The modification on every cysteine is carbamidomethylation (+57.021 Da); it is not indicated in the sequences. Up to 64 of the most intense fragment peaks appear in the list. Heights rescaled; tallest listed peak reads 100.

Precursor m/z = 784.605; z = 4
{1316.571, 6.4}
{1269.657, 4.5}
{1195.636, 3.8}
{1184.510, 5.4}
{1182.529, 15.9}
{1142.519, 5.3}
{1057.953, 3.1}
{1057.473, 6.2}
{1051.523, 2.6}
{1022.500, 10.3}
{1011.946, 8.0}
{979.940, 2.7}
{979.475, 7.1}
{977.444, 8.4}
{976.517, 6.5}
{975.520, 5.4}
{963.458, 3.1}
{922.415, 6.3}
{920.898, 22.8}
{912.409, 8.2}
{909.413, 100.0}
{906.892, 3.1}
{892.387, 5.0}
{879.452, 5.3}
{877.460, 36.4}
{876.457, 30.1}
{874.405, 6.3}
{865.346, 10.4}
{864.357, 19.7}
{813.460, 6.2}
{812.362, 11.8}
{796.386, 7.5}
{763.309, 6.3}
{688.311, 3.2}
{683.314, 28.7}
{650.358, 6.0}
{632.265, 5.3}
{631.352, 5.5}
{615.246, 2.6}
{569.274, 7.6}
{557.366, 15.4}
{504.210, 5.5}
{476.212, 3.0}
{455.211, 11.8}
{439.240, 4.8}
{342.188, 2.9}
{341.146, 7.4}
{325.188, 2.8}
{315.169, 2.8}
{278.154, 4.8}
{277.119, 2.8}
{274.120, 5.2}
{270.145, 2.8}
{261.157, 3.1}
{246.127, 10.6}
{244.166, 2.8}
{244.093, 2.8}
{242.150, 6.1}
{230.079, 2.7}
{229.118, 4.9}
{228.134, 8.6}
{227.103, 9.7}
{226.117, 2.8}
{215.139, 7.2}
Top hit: NARPEDLM[Oxidation]NMQHCNLLCLPENYQMK
ID confidence: fairly high
Other contenders: NARPEDLMNM[Oxidation]QHCNLLCLPENYQMK, very low
Calculated monoisotopic mass: 3134.3864 Da; Explained intensity: 57%; Bond coverage: 13 of 24; From protein: N-alpha-acetyltransferase 10 (NAA10, P41227); Observed mass: 3134.391 Da
Explained peaks for the leading candidate:
| m/z | ion |
|---|---|
| 278.154 | y2 +MK |
| 569.274 | y4 +YQ |
| 812.362 | y6 +EN |
| 909.413 | y7 +P |
| 455.211 | y7^2 |
| 1022.500 | y8 +L |
| 1182.529 | y9 +C |
| 342.188 | b3 +NAR |
| 439.240 | b4 +P |
| 683.314 | b6 +ED |
| 1057.473 | b9 +LM[Oxidation]N |
| 1316.571 | b11 +MQ |
| 864.357 | b14^2 +HCN |
| 920.898 | b15^2 +L |
| 977.444 | b16^2 +L |
| 892.387 | y7-NH3 |
| 227.103 | PE internal |
| 228.134 | NL internal |
| 229.118 | DL internal |
| 244.093 | EN internal |
| 246.127 | LC-CO internal |
| 274.120 | LC internal |
| 341.146 | PEN internal |
| 504.210 | PENY internal |
| 632.265 | PENYQ internal |
| 763.309 | PENYQM internal |
Likely co-fragmented peptide: TPAQECKPADFEVPETFLNR (3+), giving b3 270.145, y5 650.358, y7 876.457, y8 975.520

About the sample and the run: Species sampled: Homo sapiens. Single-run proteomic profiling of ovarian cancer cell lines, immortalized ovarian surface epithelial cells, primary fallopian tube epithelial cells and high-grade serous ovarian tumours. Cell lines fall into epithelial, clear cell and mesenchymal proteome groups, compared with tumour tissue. The sample: material: cell line; strain: JHOS2. The digestion used trypsin. Fragmentation mode: HCD.